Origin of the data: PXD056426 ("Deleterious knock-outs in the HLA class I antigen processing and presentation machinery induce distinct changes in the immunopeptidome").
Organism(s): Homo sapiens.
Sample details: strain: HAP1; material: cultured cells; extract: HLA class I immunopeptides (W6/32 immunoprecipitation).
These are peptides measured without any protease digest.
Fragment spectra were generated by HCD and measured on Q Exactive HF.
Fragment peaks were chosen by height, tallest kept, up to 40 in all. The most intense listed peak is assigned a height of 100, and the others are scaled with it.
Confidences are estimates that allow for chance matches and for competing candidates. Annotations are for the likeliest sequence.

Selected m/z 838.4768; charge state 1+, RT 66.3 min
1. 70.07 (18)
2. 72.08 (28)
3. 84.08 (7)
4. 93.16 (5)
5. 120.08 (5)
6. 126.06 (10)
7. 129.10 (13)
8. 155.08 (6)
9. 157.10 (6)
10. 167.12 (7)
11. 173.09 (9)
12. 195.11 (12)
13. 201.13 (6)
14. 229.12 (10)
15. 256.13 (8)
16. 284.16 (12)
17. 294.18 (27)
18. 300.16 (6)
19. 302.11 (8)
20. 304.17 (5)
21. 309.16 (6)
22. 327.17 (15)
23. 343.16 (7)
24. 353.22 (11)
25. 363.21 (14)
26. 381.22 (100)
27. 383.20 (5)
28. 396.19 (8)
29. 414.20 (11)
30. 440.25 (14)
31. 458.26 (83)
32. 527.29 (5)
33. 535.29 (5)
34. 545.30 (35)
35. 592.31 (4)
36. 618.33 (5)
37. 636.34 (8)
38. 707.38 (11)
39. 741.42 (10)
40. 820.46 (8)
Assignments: {"458.26": "y5", "545.30": "y6 +S", "741.42": "y8 +PV", "195.11": "b2 +PP", "294.18": "b3 +V", "381.22": "b4 +S", "535.29": "b6 +PG", "636.34": "b7 +T", "707.38": "b8 +A", "440.25": "y5-H2O", "527.29": "y6-H2O", "363.21": "b4-H2O", "618.33": "b7-H2O", "167.12": "a2", "353.22": "a4", "820.46": "precursor-H2O", "155.08": "int. PG", "173.09": "int. TA", "256.13": "int. PGT", "284.16": "int. PVS", "327.17": "int. PGTA", "343.16": "int. SPGT", "70.07": "imm P", "72.08": "imm V"}
Candidate peptides:
#1 PPVSPGTAL (firm)
Mods: none | Elemental formula: C38H63N9O12 | Monoisotopic mass: 837.4596 Da | Precursor mass error: +11.8 ppm | Share of listed intensity explained: 80% | Cleavages seen: 7 of 8 | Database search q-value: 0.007 | Species: Homo sapiens | Measured neutral mass: 837.470 Da